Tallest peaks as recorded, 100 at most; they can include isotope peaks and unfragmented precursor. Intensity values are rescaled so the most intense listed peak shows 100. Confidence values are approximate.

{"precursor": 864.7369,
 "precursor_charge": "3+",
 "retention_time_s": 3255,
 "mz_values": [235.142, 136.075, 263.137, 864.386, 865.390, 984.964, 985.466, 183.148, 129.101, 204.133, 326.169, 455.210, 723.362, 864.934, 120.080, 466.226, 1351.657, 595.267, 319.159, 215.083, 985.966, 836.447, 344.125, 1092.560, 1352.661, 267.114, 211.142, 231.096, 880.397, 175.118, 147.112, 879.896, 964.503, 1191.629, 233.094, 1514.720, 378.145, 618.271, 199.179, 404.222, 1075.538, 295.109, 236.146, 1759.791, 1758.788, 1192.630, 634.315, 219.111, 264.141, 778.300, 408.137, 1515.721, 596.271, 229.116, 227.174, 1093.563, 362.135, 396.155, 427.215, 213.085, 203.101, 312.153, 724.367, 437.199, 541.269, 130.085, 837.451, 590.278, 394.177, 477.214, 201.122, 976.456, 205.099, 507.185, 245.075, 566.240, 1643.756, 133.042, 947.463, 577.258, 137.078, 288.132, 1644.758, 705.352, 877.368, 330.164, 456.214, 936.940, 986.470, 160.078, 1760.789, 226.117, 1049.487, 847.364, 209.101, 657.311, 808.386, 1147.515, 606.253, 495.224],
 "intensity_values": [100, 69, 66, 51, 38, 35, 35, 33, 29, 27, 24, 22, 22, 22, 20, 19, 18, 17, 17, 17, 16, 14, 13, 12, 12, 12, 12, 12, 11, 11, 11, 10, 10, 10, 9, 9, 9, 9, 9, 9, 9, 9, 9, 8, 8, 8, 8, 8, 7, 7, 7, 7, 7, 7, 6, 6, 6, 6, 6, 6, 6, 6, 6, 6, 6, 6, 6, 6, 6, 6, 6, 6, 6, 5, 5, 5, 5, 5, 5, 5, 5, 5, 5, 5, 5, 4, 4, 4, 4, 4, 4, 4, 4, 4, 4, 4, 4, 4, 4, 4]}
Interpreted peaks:
ion	m/z
y1 +K	147.112
y2 +G	204.133
y3 +D	319.159
y4 +F	466.226
y5 +E	595.267
y6 +K	723.362
y7 +L	836.447
y8 +Q	964.503
y9 +Q	1092.560
y10 +V	1191.629
y11 +C[+57.0215]	1351.657
y12 +Y	1514.720
y13 +E	1643.756
y14 +D	1758.788
y14(2+)	879.896
y16(2+) +PI	984.964
y17(2+) +E	1049.487
b2 +VY	263.137
b3 +M	394.177
b4 +T	495.224
y1-H2O	129.101
y1-NH3	130.085
y5-H2O	577.258
y6-H2O	705.352
y9-NH3	1075.538
y16-NH3(2+)	976.456
b4-H2O	477.214
b5-H2O	606.253
a2	235.142
internal PI-CO	183.148
internal ID-CO	201.122
internal TE-CO	203.101
internal MT-CO	205.099
internal PI	211.142
internal TE-H2O	213.085
internal MT-H2O	215.083
internal ID	229.116
internal TE	231.096
internal MT	233.094
internal DE	245.075
internal YM-CO	267.114
internal YM	295.109
internal PID	326.169
internal MTE-H2O	344.125
internal MTE	362.135
internal YMT-H2O	378.145
internal YMT	396.155
internal DEY	408.137
internal EPID	455.210
internal PIDEY	618.271
internal PIDEYC[+57.0215]	778.300
Imm-F	120.080
Imm-C(cam)	133.042
Imm-Y	136.075
Imm-Y iso1	137.078
a2 iso1	236.146
b2 iso1	264.141
internal EPID iso1	456.214
y5 iso1	596.271
y6 iso1	724.367
y7 iso1	837.451
y14(2+) iso1	880.397
y16(2+) iso1	985.466
y16(2+) iso2	985.966
y16(2+) iso3	986.470
y9 iso1	1093.563
y10 iso1	1192.630
y11 iso1	1352.661
y12 iso1	1515.721
y13 iso1	1644.758
y14 iso1	1759.791
y14 iso2	1760.789
Candidates, best first: {"VYMTEPIDEYC[+57.0215]VQQLKEFDGK": 0.99}
Calculated monoisotopic mass: 2591.1924 Da
Matched intensity: 80%
Bond coverage: 18 of 20
Precursor neutral mass: 2591.189 Da

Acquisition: Taxon: Homo sapiens. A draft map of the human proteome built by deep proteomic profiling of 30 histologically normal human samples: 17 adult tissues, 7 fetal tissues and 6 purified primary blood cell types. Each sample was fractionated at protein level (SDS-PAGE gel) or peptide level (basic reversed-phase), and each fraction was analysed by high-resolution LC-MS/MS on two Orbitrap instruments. Sample conditions: clinical group: histologically normal; time: fetal; material: liver; extract: basic reversed-phase peptide fractionation; method: basic reversed-phase fractionation, LTQ Orbitrap Elite; fraction: 04. Method used for fragmentation: HCD.